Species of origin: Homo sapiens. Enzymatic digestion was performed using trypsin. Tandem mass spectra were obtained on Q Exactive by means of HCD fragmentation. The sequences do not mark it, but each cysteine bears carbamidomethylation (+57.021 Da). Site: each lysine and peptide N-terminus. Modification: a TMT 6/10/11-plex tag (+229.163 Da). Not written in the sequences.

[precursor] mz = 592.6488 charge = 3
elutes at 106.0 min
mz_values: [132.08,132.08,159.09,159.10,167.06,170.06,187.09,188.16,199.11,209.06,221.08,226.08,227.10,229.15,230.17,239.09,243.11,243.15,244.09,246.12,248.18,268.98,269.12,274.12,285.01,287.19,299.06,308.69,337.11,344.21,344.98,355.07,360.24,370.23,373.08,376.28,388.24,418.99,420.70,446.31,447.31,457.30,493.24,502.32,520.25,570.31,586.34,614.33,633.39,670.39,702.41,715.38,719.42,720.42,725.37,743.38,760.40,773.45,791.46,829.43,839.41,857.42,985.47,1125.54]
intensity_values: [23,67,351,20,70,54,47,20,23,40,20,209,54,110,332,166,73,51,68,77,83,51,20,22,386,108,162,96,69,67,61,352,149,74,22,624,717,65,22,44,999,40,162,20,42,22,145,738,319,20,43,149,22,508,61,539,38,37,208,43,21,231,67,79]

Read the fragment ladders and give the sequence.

A neutral mass of 1774.925 Da follows from the precursor at m/z 592.6488 with charge 3+.

From the C-terminus, the y series, with water plus one proton (19.018) as its origin:
y1 376.28: +357.26 = K(+229.16)
y2 447.31: +71.03 = A
y3 633.39: +186.08 = W
y4 720.42: +87.03 = S
y5 791.46: +71.04 = A
Remainder from the last y ion to MH+: 984.47 = a gap, left open

Starting from a proton (1.007), the b series reads from the N-terminus:
b1 287.19: +286.18 = G with the terminal +229.16
b2 388.24: +101.05 = T
b4 614.33: +226.09 = possibly E + P
b5 743.38: +129.05 = E
b6 857.42: +114.04 = N
b7 985.47: +128.05 = Q

From these steps alone: GT{226.09}ENQASWAK.

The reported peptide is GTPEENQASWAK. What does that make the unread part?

226.09 = PE (calculated 226.095)
Calculated mass 1774.926 Da; observed 1774.925 Da.

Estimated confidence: 0.99
Peak assignments: 159.09 [W immonium] | 199.11 [TP internal] | 226.08 [EN-18 internal] | 227.10 [PE internal] | 230.17 [cleaved tag] | 243.11 [NQ internal] | 244.09 [EN internal] | 246.12 [SW-28 internal] | 274.12 [SW internal] | 287.19 [b(1)] | 308.69 [y(3)-17(2+)] | 360.24 [a(2)] | 370.23 [b(2)-18] | 376.28 [y(1)] | 388.24 [b(2)] | 447.31 [y(2)] | 457.30 [a(3)] | 586.34 [a(4)] | 614.33 [b(4)] | 633.39 [y(3)] | 702.41 [y(4)-18] | 715.38 [a(5)] | 720.42 [y(4)] | 725.37 [b(5)-18] | 743.38 [b(5)] | 773.45 [y(5)-18] | 791.46 [y(5)] | 829.43 [a(6)] | 839.41 [b(6)-18] | 857.42 [b(6)] | 985.47 [b(7)] | 1125.54 [b(9)-18]